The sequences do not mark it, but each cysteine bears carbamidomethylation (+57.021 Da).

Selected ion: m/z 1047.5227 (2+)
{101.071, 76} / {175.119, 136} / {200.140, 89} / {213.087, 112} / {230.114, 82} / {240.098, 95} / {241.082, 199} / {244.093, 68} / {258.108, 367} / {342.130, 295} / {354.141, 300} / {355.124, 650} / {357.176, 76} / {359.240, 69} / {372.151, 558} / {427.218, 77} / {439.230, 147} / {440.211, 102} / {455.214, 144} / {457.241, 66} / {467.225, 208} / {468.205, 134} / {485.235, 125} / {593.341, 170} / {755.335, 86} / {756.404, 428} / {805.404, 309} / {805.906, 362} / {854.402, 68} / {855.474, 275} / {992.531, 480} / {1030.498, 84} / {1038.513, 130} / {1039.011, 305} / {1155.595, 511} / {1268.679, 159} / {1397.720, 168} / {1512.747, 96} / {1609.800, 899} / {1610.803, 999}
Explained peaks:
175.12 → y1
359.24 → y3
593.34 → y5
756.40 → y6
855.47 → y7
992.53 → y8
1155.60 → y9
1268.68 → y10
1397.72 → y11
1512.75 → y12
1609.80 → y13
805.40 → y13(2+)
258.11 → b2
372.15 → b3
485.24 → b4
240.10 → b2-H2O
241.08 → b2-NH3
354.14 → b3-H2O
355.12 → b3-NH3
467.23 → b4-H2O
468.21 → b4-NH3
101.07 → a1
230.11 → a2
457.24 → a4
1038.51 → parent-H2O(2+)
1039.01 → parent-NH3(2+)
213.09 → int PD
244.09 → int EN
342.13 → int PDE
357.18 → int ENL
440.21 → int NLPD
455.21 → int LPDE
755.34 → int PDEIYH
805.91 → y13(2+) M+1
1610.80 → y13 M+1
Suggested sequence: QENLPDEIYHVYSFALR
Probability: 99%
PTMs: none
Chemical formula: C96H140N24O29
Theoretical neutral mass: 2093.0218 Da
Precursor mass error: +4.3 ppm
Protein match: N-terminal Xaa-Pro-Lys N-methyltransferase 1 (NTMT1, Q9BV86)
Taxon: Homo sapiens

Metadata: Species of origin: Homo sapiens. Conditions of this sample: strain: HEK293; material: cells; extract: total proteome; method: SILAC labelling; fraction: 10. The digesting enzyme was trypsin. Fragmentation = HCD.